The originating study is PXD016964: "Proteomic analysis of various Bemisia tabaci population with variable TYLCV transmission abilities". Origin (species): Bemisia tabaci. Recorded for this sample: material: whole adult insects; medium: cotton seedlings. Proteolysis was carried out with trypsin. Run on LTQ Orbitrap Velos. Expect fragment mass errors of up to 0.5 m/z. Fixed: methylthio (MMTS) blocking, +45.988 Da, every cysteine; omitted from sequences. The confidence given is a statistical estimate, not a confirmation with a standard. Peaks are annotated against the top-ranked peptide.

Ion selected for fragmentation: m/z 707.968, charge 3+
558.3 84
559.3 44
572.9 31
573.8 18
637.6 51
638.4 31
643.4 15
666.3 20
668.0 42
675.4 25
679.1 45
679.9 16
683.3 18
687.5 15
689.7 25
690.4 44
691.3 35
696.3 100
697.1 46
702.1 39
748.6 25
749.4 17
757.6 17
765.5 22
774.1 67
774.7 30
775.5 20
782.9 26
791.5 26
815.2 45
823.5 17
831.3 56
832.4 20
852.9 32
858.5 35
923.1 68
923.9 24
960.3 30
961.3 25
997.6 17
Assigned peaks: y5 = 558.3; y12^2 = 679.1; y6 = 687.5; precursor-H2O^3 = 702.1; y13^2 = 757.6; b13^2 = 782.9; y8 = 831.3; y8+i = 832.4; y15^2 = 858.5; y16^2 = 923.1; y9 = 960.3; y17^2 = 997.6
ID: QCEAMRPYHEGSEPQTGR
Chance of being right: 99%
Chemical formula: C85H132N28O30S3
Monoisotopic mass: 2120.8826 Da
Backbone bonds with an ion: 9 of 17
Protein: Reelin domain-containing protein (BEMITA_LOCUS7510, A0A9P0F4H4)
Location: 28-45
Taxon: Bemisia tabaci
Measured neutral mass: 2120.882 Da